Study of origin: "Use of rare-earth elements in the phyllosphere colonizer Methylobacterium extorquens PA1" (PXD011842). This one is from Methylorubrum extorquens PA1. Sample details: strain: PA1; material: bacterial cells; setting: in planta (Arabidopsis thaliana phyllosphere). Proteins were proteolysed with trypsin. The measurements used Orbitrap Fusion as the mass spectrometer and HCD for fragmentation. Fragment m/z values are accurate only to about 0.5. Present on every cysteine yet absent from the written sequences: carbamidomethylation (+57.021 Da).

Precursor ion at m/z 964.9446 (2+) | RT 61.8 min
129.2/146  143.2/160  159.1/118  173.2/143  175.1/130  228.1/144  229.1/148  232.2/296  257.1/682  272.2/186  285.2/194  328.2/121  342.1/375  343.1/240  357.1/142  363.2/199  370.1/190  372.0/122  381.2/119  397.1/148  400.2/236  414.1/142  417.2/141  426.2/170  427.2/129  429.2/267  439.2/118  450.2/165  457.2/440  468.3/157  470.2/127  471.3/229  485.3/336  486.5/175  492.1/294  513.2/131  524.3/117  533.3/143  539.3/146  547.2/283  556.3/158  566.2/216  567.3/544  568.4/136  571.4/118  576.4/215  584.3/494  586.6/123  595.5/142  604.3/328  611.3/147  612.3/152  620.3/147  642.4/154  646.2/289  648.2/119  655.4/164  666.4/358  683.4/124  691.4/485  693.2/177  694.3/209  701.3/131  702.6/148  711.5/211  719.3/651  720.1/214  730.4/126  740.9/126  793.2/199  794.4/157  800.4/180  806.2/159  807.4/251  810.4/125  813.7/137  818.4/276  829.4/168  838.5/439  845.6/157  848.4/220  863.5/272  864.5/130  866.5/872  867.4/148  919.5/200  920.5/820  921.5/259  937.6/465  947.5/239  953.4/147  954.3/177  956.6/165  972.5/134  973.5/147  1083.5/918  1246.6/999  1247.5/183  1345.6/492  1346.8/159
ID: AANIDVVYYGGDAQEMGR
Confidence: firm, 99%
Mods: none; Elemental formula: C82H125N23O29S; Monoisotopic mass: 1927.8734 Da; Matched intensity: 39%; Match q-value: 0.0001; Source protein: Branched-chain amino acid ABC transporter substrate-binding protein (BK022_13670, A0A1S1P8I7); Protein's organism: Methylorubrum extorquens; Precursor neutral mass: 1927.875 Da
Interpreted peaks: {"143.2": "b(2)", "175.1": "y(1)", "229.1": "a(3)", "232.2": "y(2)", "257.1": "b(3)", "363.2": "y(3)", "370.1": "b(4)", "468.3": "b(5)-NH3", "485.3": "b(5)", "556.3": "a(6)", "567.3": "b(6)-NH3", "568.4": "b(6)-NH3 13C", "584.3": "b(6)", "620.3": "y(5)", "655.4": "a(7)", "666.4": "b(7)-NH3", "683.4": "b(7)", "691.4": "y(6)", "829.4": "b(8)-NH3", "863.5": "y(8)", "864.5": "y(8) 13C", "920.5": "y(9)", "921.5": "y(9) 13C", "1083.5": "y(10)", "1246.6": "y(11)", "1247.5": "y(11) 13C", "1345.6": "y(12)", "1346.8": "y(12) 13C"}